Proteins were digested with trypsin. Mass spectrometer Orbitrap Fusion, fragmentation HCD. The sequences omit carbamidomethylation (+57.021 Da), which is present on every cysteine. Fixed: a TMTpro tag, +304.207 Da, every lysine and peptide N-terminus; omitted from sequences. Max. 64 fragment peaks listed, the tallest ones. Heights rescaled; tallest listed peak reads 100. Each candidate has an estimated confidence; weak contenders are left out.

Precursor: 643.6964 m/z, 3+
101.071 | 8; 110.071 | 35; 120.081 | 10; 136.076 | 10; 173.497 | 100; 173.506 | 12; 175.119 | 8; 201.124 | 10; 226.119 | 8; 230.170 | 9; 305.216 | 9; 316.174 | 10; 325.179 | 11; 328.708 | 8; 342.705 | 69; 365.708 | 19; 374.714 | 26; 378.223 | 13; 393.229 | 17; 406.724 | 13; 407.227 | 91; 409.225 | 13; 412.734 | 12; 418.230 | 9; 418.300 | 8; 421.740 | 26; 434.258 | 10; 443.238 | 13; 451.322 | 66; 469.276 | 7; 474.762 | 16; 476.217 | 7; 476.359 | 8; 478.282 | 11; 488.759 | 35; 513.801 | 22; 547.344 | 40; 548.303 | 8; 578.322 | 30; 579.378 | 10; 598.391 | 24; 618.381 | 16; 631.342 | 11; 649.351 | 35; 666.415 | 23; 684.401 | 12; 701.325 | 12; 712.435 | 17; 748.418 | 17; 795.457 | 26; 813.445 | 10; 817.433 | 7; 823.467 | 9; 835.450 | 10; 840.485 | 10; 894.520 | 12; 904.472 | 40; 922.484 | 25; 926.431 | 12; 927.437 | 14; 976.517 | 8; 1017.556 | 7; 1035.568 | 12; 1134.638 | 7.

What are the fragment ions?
{"y(1) +K": 451.322, "y(2) +Q": 579.378, "y(3) +S": 666.415, "y(4) +E": 795.457, "y(5) +V": 894.520, "b(1) +E": 434.258, "b(2) +N": 548.303, "b(3) +T": 649.351, "b(4) +V": 748.418, "b(5) +S": 835.450, "b(6) +S": 922.484, "b(7) +L": 1035.568, "b(8) +V": 1134.638, "b(3)-H2O": 631.342, "b(6)-H2O": 904.472, "b(7)-H2O": 1017.556, "imm Q": 101.071, "tag ion": 305.216}

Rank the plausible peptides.
#1 ENTVSSLVESQK (prob. 0.99)

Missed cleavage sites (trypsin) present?
No.